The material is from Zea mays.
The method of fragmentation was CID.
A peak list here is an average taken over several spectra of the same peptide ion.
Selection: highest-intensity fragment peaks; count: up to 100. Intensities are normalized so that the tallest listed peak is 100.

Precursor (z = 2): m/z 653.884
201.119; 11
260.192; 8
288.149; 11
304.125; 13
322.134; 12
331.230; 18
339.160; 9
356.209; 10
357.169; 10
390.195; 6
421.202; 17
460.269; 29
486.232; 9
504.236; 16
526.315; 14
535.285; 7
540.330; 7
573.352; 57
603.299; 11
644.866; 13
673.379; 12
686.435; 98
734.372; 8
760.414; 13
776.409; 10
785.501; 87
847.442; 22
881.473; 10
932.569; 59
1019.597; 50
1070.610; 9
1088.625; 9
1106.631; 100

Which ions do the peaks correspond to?
260.192 [y2 +IK], 331.230 [y3 +A], 460.269 [y4 +E], 573.352 [y5 +L], 686.435 [y6 +I], 785.501 [y7 +V], 932.569 [y8 +F], 1019.597 [y9 +S], 1106.631 [y10 +S], 201.119 [b2 +SL], 288.149 [b3 +S], 1088.625 [y10-H2O], 357.169 [b4-H2O], 504.236 [b5-H2O], 603.299 [b6-H2O], 644.866 [prec-H2O²⁺], 304.125 [SSF-H2O internal], 322.134 [SSF internal], 356.209 [ILE internal], 421.202 [SSFV internal]

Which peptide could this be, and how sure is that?
SLSSFVILEAIK - 0.99